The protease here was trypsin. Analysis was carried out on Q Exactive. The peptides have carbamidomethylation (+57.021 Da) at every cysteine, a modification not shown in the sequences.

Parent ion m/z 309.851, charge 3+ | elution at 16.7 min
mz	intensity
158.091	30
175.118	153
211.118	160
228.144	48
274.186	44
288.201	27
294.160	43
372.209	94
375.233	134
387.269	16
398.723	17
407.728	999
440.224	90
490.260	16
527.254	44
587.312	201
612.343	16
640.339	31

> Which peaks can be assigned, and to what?
175.118  y1 +R
288.201  y2 +L
375.233  y3 +S
490.260  y4 +D
587.312  y5 +P
294.160  y5^2
372.209  y6^2 +R
407.728  y7^2 +A
640.339  b6
158.091  y1-NH3
398.723  y7-H2O^2
612.343  a6
228.144  AR internal
440.224  ARPD internal

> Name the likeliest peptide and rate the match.
LARPDSLR, 0.99

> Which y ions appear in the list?
y1, y2, y3, y4, y5, y6 and y7.

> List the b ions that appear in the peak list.
b6.

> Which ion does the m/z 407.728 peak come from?
Peak m/z 407.728 -> y7^2: the last 7 residues (ARPDSLR), charge 2+.